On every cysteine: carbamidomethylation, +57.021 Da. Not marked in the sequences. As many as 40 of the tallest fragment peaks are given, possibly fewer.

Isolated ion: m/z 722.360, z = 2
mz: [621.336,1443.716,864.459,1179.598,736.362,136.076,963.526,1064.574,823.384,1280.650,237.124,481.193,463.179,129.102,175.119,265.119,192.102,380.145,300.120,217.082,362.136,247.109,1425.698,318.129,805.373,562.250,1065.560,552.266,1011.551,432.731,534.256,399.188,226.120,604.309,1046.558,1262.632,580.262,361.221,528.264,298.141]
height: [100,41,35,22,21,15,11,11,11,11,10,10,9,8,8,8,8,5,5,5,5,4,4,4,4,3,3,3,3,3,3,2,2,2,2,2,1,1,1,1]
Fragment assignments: 175.119 y1 +R | 361.221 y3 +SV | 621.336 y5 +PY | 736.362 y6 +D | 864.459 y7 +K | 432.731 y7^2 | 963.526 y8 +V | 1064.574 y9 +T | 1179.598 y10 +D | 1280.650 y11 +T | 265.119 b2 +YT | 380.145 b3 +D | 481.193 b4 +T | 580.262 b5 +V | 823.384 b7 +KD | 604.309 y5-17 | 1046.558 y9-18 | 1262.632 y11-18 | 247.109 b2-18 | 362.136 b3-18 | 463.179 b4-18 | 562.250 b5-18 | 805.373 b7-18 | 237.124 a2 | 552.266 a5 | 1443.716 p | 217.082 int TD | 300.120 int TDT-18 | 318.129 int TDT | 136.076 immonium Y
Call: YTDTVKDPYSVR
Posterior probability: 0.99
Calculated mass: 1442.7042 Da; Share of listed intensity explained: 91%; Bonds covered: 9 of 11; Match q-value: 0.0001; Neutral mass: 1442.705 Da

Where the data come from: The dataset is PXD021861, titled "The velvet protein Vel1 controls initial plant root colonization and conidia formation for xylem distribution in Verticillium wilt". The sample under study is from Verticillium dahliae JR2. The study characterises the four velvet proteins of the plant-pathogenic fungus Verticillium dahliae (Vel1, Vel2, Vel3, Vos1) in development, secondary metabolism and tomato infection. For the proteomics part, GFP-tagged velvet proteins were affinity-purified from vegetative mycelium with GFP-Trap beads and compared with free GFP and wild-type controls to find interaction partners. Experimental condition: strain: JR2; material: mycelium; medium: potato dextrose medium; time: 72 h growth; extract: GFP-Trap affinity pull-down. The enzyme used for digestion was trypsin. Which instrument? Q Exactive HF. Peaks come from MaxQuant's processed lists, in which most multiply charged fragments are given as 1+.